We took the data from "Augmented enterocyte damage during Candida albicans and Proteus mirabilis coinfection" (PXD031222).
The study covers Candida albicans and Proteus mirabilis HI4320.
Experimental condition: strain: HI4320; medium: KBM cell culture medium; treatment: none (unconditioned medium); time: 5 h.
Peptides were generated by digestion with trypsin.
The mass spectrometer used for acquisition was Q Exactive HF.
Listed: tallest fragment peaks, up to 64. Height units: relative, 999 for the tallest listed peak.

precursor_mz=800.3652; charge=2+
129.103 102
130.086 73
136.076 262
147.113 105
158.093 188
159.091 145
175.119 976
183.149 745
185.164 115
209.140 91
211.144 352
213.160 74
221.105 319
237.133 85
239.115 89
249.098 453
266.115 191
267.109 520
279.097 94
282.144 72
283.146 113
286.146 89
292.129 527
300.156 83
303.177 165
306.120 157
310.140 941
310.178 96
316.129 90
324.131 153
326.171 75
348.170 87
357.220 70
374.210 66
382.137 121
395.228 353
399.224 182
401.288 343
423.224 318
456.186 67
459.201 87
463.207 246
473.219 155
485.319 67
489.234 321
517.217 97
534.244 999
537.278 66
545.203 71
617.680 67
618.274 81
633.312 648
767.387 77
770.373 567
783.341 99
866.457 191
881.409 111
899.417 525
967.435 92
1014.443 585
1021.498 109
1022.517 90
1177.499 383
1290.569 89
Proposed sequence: [-17.0265]-QTPLYDEHVAC[+57.0215]GAR
Match probability: 99%
Other contenders: n/a
Modifications: cyclisation to pyroglutamate on the N-terminus and carbamidomethylation on C11
Chemical formula: C68H102N20O23S
Precursor error: +0.7 ppm
Intensity explained: 74%
Bonds covered: 10 of 13
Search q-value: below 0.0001
Source protein: Aminomethyltransferase (gcvT, B4F0N9)
Residues the ladder does not order: Q1-P3, G12-A13
Fragment annotation:
129.103 102 unknown
130.086 73 unknown
136.076 262 imm Y
147.113 105 unknown
158.093 188 y1-NH3
159.091 145 unknown
175.119 976 y1
183.149 745 int(PL-CO)
185.164 115 unknown
209.140 91 int(HV-CO)
211.144 352 int(PL)
213.160 74 unknown
221.105 319 unknown
237.133 85 int(HV)
239.115 89 int(EH-CO)
249.098 453 int(EH-H2O)
266.115 191 unknown
267.109 520 int(EH)
279.097 94 int(YD)
282.144 72 a3
283.146 113 unknown
286.146 89 y3-NH3
292.129 527 b3-H2O
300.156 83 unknown
303.177 165 y3
306.120 157 unknown
310.140 941 b3
310.178 96 unknown
316.129 90 unknown
324.131 153 unknown
326.171 75 unknown
348.170 87 unknown
357.220 70 unknown
374.210 66 int(PLY)
382.137 121 int(DEH)
395.228 353 a4
399.224 182 unknown
401.288 343 unknown
423.224 318 b4
456.186 67 unknown
459.201 87 unknown
463.207 246 y4
473.219 155 unknown
485.319 67 unknown
489.234 321 int(PLYD)
517.217 97 y5-NH3
534.244 999 y5
537.278 66 unknown
545.203 71 unknown
617.680 67 unknown
618.274 81 int(PLYDE)
633.312 648 y6
767.387 77 unknown
770.373 567 y7
783.341 99 unknown
866.457 191 unknown
881.409 111 y8-H2O
899.417 525 y8
967.435 92 unknown
1014.443 585 y9
1021.498 109 unknown
1022.517 90 unknown
1177.499 383 y10
1290.569 89 unknown